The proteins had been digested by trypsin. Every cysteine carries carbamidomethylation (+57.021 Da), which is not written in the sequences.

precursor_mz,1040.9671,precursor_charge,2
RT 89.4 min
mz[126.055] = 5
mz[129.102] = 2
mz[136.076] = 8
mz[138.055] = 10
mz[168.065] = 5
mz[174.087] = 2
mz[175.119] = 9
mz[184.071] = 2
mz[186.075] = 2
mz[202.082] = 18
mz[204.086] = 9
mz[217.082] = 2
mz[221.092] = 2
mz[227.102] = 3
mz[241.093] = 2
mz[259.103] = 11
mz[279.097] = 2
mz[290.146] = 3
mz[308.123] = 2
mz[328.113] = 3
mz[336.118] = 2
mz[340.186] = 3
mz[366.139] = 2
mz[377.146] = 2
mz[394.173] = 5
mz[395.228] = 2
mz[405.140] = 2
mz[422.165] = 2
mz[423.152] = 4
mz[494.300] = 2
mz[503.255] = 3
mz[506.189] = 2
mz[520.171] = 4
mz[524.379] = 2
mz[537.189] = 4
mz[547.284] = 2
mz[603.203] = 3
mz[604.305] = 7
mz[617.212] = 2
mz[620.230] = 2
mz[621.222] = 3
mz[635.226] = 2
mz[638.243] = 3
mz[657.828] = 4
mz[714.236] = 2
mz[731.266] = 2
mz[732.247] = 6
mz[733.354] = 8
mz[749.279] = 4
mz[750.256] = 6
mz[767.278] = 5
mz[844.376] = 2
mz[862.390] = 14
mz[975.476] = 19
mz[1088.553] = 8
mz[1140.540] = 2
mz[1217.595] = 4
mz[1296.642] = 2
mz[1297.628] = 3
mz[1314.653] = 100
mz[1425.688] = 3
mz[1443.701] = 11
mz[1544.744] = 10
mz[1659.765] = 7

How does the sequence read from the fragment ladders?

Converting the precursor at m/z 1040.9671 (2+) to neutral mass gives 2079.920 Da.

y fragments, read from the C-terminus, starting with one water and one proton (19.018):
y1 175.119: +156.101 = R
y2 290.146: +115.027 = D
y4 503.255: +213.109 = a gap that could be G + R, or N + V
y5 604.305: +101.050 = T
y6 733.354: +129.049 = E
y7 862.390: +129.036 = E
y8 975.476: +113.086 = L/I
y9 1088.553: +113.077 = L/I
y10 1217.595: +129.042 = E
y11 1314.653: +97.058 = P
y12 1443.701: +129.048 = E
y13 1544.744: +101.043 = T
y14 1659.765: +115.021 = D
Intact peptide (MH+) less the final y ion: 421.16 = a gap that this step does not resolve

With a proton (1.007) as the starting point, the b ladder from the N-terminus reads:
b2 202.082: +201.075 = a gap that could be N + S
b3 259.103: +57.021 = G
b4 422.165: +163.062 = Y
b5 537.189: +115.024 = D
b6 638.243: +101.054 = T
b7 767.278: +129.035 = E

Together the steps give {201.075}GYDTEPELLEET{213.109}DR, with each open stretch written as its mass. L stands for leucine or isoleucine, which have the same mass.

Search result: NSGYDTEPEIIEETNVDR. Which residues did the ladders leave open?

Gap 201.075 -> NS (201.075)
Gap 213.109 -> NV (213.111)
Its calculated mass is 2079.923 Da, and the precursor gives 2079.920.

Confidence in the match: 0.99
Assigned peaks: 175.119 -> y1 +R | 290.146 -> y2 +D | 503.255 -> y4 +NV | 604.305 -> y5 +T | 733.354 -> y6 +E | 862.390 -> y7 +E | 975.476 -> y8 +I | 1088.553 -> y9 +I | 1217.595 -> y10 +E | 1314.653 -> y11 +P | 657.828 -> y11 2+ | 1443.701 -> y12 +E | 1544.744 -> y13 +T | 1659.765 -> y14 +D | 202.082 -> b2 +NS | 259.103 -> b3 +G | 422.165 -> b4 +Y | 537.189 -> b5 +D | 638.243 -> b6 +T | 767.278 -> b7 +E | 844.376 -> y7-H2O | 1296.642 -> y11-H2O | 1297.628 -> y11-NH3 | 1425.688 -> y12-H2O | 184.071 -> b2-H2O | 241.093 -> b3-H2O | 405.140 -> b4-NH3 | 520.171 -> b5-NH3 | 620.230 -> b6-H2O | 621.222 -> b6-NH3 | 749.279 -> b7-H2O | 750.256 -> b7-NH3 | 174.087 -> a2 | 394.173 -> a4 | 217.082 -> int. DT | 221.092 -> int. GY | 227.102 -> int. EP | 279.097 -> int. YD | 308.123 -> int. SGY | 336.118 -> int. GYD | 340.186 -> int. PEI | 423.152 -> int. SGYD | 136.076 -> imm Y